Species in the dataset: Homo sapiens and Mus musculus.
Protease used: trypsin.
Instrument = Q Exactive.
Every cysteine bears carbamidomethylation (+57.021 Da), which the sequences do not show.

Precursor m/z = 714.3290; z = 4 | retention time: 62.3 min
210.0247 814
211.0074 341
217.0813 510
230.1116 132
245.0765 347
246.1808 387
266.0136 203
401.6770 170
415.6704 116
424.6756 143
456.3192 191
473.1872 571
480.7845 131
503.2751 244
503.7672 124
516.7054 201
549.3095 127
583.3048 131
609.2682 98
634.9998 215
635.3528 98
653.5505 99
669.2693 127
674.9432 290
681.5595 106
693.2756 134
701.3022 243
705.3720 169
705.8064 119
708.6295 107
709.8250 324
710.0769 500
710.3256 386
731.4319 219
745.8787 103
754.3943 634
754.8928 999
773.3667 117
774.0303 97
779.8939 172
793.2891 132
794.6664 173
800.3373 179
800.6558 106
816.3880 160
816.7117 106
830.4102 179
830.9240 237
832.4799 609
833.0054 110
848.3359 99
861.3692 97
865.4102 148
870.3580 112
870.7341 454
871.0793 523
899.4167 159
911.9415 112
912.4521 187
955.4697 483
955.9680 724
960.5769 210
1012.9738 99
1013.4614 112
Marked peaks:
y2: 246.18
y4: 456.32
y7: 731.43
y8: 832.48
y9: 960.58
y9²⁺: 480.78
y10²⁺: 549.31
y12²⁺: 635.35
y14²⁺: 779.89
y15²⁺: 830.41
y16²⁺: 911.94
y17²⁺: 955.47
y18²⁺: 1012.97
y20³⁺: 773.37
y21³⁺: 816.39
y22³⁺: 870.73
b2: 245.08
b5: 693.28
b6²⁺: 415.67
b7²⁺: 473.19
b8²⁺: 516.71
b12²⁺: 793.29
b16³⁺: 674.94
b17³⁺: 708.63
b20³⁺: 800.34
b22³⁺: 870.36
a2: 217.08
parent-H2O⁴⁺: 709.83
parent-NH3⁴⁺: 710.08
parent-NH3⁴⁺ 13C: 710.33
y17²⁺ 13C: 955.97
Best hit: DEYERHN[Deamidated]SYTCEATHKTSTSPIVK
Estimated probability: 98%
Calculated mass: 2853.2876 Da; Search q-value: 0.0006; Observed mass: 2853.287 Da; Stretches of unproven order: D1-E2, C11-E12, A13-T14, S18-S20, P21-I22, V23-K24